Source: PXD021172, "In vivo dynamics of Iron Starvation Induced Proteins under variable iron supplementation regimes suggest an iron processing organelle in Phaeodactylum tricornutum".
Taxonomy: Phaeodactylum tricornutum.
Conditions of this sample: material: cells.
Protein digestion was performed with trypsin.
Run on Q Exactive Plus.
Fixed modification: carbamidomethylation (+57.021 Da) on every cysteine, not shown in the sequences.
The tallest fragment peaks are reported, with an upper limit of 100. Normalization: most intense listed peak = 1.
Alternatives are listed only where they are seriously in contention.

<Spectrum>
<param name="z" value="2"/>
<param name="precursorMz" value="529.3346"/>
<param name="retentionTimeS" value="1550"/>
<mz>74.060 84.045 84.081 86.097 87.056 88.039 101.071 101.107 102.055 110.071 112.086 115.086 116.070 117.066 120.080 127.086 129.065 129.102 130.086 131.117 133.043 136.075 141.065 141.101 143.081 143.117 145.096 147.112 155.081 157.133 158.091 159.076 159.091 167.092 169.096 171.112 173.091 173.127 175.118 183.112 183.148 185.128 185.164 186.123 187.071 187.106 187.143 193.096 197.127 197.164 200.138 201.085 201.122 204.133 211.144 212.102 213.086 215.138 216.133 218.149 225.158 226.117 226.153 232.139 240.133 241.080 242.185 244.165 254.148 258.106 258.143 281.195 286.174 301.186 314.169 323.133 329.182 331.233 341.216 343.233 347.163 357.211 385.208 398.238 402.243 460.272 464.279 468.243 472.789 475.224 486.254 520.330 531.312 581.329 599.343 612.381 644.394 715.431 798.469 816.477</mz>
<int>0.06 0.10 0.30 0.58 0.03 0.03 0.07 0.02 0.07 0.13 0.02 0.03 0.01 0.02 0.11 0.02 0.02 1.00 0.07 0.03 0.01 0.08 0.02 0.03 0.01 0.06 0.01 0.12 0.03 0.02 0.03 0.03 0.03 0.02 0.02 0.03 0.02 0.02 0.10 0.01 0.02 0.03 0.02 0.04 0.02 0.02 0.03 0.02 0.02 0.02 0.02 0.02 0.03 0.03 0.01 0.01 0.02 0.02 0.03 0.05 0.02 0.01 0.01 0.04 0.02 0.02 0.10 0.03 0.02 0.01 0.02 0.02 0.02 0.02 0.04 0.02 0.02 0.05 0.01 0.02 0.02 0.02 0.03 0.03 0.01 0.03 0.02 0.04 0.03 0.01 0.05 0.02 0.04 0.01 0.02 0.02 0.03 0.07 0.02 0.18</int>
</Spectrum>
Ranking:
* LKTALAEIAK 99%
Modifications: none
Error: +0.3 ppm
Bonds covered: 9 of 9
Identified fragments:
  74.06 immonium T
  84.05 immonium E-H2O
  84.08 immonium K-NH3
  86.10 immonium L/I
  101.11 immonium K
  102.06 immonium E
  129.10 y_1-H2O
  130.09 y_1-NH3
  147.11 y_1
  200.14 y_2-H2O
  201.12 y_2-NH3
  218.15 y_2
  225.16 b_2-NH3
  242.19 b_2
  286.17 int TAL
  301.19 int KTA
  314.17 int LAE
  331.23 y_3
  343.23 b_3
  357.21 int TALA
  385.21 int ALAE
  460.27 y_4
  464.28 y_9-NH3(2+)
  472.79 y_9(2+)
  520.33 precursor-H2O(2+)
  531.31 y_5
  644.39 y_6
  715.43 y_7
  798.47 y_8-H2O
  816.48 y_8